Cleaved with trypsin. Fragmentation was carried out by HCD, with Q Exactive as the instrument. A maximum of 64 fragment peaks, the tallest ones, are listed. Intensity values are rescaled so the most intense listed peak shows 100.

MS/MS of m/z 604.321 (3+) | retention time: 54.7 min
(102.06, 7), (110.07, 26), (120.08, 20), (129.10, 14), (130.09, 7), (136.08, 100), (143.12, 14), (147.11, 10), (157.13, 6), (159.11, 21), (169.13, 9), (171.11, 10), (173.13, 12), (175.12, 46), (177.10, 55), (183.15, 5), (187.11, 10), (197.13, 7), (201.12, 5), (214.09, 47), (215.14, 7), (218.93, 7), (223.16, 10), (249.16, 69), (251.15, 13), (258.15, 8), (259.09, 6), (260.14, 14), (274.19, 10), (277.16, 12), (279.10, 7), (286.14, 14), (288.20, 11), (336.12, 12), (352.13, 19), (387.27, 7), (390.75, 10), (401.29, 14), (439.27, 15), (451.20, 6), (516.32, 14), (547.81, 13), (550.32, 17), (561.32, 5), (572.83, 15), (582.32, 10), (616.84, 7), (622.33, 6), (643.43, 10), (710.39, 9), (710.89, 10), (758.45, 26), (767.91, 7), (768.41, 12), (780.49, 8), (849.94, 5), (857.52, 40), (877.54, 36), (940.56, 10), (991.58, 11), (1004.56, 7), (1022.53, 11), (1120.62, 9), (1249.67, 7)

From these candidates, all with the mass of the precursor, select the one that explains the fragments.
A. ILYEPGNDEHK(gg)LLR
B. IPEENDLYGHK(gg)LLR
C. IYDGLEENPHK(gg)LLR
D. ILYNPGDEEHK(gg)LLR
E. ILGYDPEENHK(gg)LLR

C, i.e. IYDGLEENPHK(gg)LLR.

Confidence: 0.99
Marked peaks: 102.06 [imm(E)], 110.07 [imm(H)], 136.08 [imm(Y)], 175.12 [y1], 249.16 [a2], 277.16 [b2], 286.14 [internal DGL], 288.20 [y2], 336.12 [internal YDG], 390.75 [y5²⁺], 401.29 [y3], 439.27 [y6²⁺], 643.43 [y4], 710.39 [y11²⁺], 710.89 [y11²⁺ 13C], 767.91 [y12²⁺], 768.41 [y12²⁺ 13C], 780.49 [y5], 877.54 [y6], 991.58 [y7], 1120.62 [y8], 1249.67 [y9]